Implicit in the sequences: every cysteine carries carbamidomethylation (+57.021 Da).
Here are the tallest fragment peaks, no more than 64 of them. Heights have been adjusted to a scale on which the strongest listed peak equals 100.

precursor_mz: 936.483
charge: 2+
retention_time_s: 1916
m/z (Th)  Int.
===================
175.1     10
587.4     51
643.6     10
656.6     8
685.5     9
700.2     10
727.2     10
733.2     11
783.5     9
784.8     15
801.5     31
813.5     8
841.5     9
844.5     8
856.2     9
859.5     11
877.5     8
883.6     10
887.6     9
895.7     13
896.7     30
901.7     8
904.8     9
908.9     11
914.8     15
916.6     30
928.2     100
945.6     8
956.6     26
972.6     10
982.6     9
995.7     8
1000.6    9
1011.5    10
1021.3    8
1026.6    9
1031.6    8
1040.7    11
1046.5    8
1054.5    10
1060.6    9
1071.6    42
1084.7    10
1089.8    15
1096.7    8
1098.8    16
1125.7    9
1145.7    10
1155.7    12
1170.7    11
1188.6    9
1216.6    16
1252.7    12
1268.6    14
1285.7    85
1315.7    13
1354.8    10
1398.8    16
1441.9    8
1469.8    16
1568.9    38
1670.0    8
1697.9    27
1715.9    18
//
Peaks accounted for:
175.1 → y1 +R
587.4 → y5
801.5 → y7 +VD
916.6 → y8 +D
1031.6 → y9 +D
1145.7 → y10 +N
1216.6 → y11 +A
1315.7 → y12 +V
1568.9 → y15 +PGV
1715.9 → y16 +F
656.6 → b6
841.5 → b8 +AN
956.6 → b9 +D
1071.6 → b10 +D
1170.7 → b11 +V
1285.7 → b12 +D
643.6 → b12^2
1398.8 → b13 +L
1469.8 → b14 +A
1697.9 → b16 +VE
685.5 → y6-NH3
783.5 → y7-H2O
1054.5 → b10-NH3
1268.6 → b12-NH3
813.5 → a8
1441.9 → a14
1670.0 → a16
Candidates:
  RFPGVVANDDVDLAVER (secure, 99%)
PTMs: none
Matched intensity: 53%
Backbone bonds with an ion: 13 of 16
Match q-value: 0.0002
Residues the ladder does not order: P3-V5, V15-E16

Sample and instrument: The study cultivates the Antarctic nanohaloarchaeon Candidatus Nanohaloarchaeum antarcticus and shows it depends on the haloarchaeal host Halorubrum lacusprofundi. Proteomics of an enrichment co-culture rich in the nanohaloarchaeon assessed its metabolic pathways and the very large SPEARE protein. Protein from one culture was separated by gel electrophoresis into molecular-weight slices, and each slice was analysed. Sample conditions: run type: fraction series; organism: Candidatus Nanohaloarchaeum antarcticus with Halorubrum lacusprofundi (enrichment co-culture); material: cells (whole cell protein extract); extract: SDS-PAGE gel slice, in-gel trypsin digest; fraction: gel slice 52-95 kDa. Protein digestion was performed with trypsin. Instrument | Orbitrap Fusion Lumos. Fragments were measured at unit resolution, so match them within 0.5 m/z.